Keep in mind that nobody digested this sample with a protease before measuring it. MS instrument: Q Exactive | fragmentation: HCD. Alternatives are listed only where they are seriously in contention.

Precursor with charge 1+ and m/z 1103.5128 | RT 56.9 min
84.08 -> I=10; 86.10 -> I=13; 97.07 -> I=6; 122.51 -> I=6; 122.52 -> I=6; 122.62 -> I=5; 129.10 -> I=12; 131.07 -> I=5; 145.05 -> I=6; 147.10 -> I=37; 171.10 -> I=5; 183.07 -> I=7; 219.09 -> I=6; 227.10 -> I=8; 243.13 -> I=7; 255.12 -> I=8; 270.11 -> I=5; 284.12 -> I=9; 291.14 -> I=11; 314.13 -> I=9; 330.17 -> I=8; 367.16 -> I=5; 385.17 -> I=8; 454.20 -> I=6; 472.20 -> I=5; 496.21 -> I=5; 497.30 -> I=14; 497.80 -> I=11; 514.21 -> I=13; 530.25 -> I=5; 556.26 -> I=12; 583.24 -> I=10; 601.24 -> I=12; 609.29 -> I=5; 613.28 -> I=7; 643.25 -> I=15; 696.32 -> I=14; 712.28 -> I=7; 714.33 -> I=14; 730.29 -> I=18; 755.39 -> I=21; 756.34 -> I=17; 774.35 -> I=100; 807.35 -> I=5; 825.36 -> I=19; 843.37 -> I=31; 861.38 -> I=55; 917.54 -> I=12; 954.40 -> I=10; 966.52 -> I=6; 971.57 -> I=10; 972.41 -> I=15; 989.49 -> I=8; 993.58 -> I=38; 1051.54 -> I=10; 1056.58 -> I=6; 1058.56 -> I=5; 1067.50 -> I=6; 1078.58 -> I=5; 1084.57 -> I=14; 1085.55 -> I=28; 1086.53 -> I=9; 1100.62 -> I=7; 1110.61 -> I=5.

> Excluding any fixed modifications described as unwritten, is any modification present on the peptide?
Modifications to report: none.

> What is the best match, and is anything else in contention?
IESPEGTEEL
Match confidence: 0.99

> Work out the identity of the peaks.
86.10 (immonium L/I), 227.10 (internal-PE), 243.13 (b2), 284.12 (internal-PEG), 314.13 (internal-ESP), 330.17 (b3), 385.17 (internal-PEGT), 514.21 (internal-PEGTE), 530.25 (y5-H2O), 556.26 (b5), 613.28 (b6), 643.25 (internal-PEGTEE), 696.32 (b7-H2O), 714.33 (b7), 756.34 (y7-H2O), 774.35 (y7), 825.36 (b8-H2O), 843.37 (b8), 861.38 (y8), 954.40 (b9-H2O), 972.41 (b9)

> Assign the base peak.
mz=774.35; ion=y7; description=the last 7 residues (PEGTEEL), charge 1+

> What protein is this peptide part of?
Mediator of RNA polymerase II transcription subunit 24 (MED24, O75448), residues 294 to 303.